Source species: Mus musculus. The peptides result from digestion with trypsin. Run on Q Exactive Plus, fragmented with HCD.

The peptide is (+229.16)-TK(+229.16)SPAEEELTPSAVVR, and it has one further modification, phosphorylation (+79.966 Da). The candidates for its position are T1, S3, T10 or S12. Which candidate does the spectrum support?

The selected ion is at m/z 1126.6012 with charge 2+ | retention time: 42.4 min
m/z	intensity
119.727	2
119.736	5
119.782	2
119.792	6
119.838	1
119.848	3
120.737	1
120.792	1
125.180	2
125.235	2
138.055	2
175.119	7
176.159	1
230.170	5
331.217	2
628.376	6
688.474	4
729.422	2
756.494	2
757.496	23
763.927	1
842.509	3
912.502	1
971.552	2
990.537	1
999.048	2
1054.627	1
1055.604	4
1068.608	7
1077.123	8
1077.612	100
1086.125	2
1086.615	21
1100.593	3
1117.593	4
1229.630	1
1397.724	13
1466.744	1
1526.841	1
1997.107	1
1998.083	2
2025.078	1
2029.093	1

Assigned site S3: (+229.16)-TK(+229.16)S(+79.97)PAEEELTPSAVVR. There is a fit between b1 at 331.217 and b2 at 688.474 and S3, and none between b1 at 331.217 and b2 at 688.474 and T1. y8 at 842.509, y10 at 1100.593 and y13 at 1397.724 will fit S3 but will not fit T10. The evidence from y6 at 628.376, y8 at 842.509 and y13 at 1397.724 fits S3 and not S12.

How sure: 99%
Fragment assignments: 175.119 [y1], 628.376 [y6], 729.422 [y7], 842.509 [y8], 971.552 [y9], 1100.593 [y10], 1229.630 [y11], 1397.724 [y13], 331.217 [b1], 688.474 [b2], 1466.744 [y14-H3PO4], 912.502 [y15-H3PO4^2], 757.496 [b3-H3PO4], 1054.627 [b6-H3PO4], 1526.841 [b10-H3PO4], 763.927 [b10-H3PO4^2], 1077.612 [precursor-H3PO4^2], 1117.593 [precursor-H2O^2], 230.170 [tag ion]